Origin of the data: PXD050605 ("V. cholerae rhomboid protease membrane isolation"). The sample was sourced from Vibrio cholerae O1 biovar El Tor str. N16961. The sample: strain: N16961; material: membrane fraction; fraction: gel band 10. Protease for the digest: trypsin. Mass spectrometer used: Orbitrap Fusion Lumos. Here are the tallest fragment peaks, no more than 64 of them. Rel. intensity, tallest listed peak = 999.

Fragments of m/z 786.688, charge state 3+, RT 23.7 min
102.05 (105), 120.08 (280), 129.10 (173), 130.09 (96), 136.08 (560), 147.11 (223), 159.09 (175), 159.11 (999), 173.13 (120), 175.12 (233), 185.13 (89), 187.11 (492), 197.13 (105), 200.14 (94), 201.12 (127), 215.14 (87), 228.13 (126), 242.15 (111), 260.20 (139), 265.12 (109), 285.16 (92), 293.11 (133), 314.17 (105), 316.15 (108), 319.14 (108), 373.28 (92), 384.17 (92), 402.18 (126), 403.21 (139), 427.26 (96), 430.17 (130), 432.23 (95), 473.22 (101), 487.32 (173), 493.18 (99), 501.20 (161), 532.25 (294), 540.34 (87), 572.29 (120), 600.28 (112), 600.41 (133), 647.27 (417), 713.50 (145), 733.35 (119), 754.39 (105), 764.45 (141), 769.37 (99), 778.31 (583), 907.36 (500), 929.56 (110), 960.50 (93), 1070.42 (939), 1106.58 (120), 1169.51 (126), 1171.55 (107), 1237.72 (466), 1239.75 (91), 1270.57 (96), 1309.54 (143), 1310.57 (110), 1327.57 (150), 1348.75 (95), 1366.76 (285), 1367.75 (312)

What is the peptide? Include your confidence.
ADGWAVGFNLGTVYEMDENNR
Confidence in the match: 99%

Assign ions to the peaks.
m/z 1070.42: y8
m/z 778.31: y6
m/z 136.08: Imm-Y
m/z 907.36: y7
m/z 647.27: y5
m/z 532.25: y4
m/z 120.08: Imm-F
m/z 175.12: y1
m/z 159.09: Imm-W
m/z 501.20: b5
m/z 1327.57: y11
m/z 1309.54: y11-H2O
m/z 403.21: y3
m/z 293.11: internal YE
m/z 430.17: b4
m/z 201.12: internal TV
m/z 228.13: internal NL
m/z 402.18: a4
m/z 1169.51: y9
m/z 572.29: a6
m/z 173.13: internal TV-CO
m/z 600.28: b6
m/z 265.12: internal YE-CO
m/z 319.14: internal GFN
m/z 1171.55: b12-H2O
m/z 102.05: Imm-E
m/z 432.23: internal GFNL
m/z 200.14: internal NL-CO
m/z 285.16: internal NLG

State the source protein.
Long-chain fatty acid transport protein (VC_1043, Q9KT62), residues 220 to 240.